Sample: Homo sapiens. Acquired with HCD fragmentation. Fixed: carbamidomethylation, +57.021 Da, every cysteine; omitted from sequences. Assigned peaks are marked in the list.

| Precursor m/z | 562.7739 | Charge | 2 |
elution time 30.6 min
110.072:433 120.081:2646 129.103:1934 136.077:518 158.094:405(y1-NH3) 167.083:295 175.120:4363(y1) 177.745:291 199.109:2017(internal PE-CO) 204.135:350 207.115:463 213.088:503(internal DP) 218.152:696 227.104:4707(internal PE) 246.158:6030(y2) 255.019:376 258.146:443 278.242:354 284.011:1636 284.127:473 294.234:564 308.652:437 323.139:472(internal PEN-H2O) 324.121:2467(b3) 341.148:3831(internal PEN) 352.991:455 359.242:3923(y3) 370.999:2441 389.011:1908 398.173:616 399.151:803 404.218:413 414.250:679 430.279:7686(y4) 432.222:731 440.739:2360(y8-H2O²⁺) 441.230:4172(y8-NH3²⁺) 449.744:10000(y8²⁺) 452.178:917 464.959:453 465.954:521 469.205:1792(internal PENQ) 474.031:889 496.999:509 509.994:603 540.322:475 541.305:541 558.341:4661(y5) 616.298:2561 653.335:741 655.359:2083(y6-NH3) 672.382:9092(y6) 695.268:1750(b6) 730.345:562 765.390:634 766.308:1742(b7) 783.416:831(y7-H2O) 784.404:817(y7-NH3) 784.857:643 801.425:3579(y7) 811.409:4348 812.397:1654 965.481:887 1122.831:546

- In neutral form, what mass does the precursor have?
  That works out to 1123.533 Da: (m/z − 1.00728) × 2.

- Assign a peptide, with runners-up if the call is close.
  (-17.03)-QDPENQALAR - 99%

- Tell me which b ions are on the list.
  b3, b6 and b7.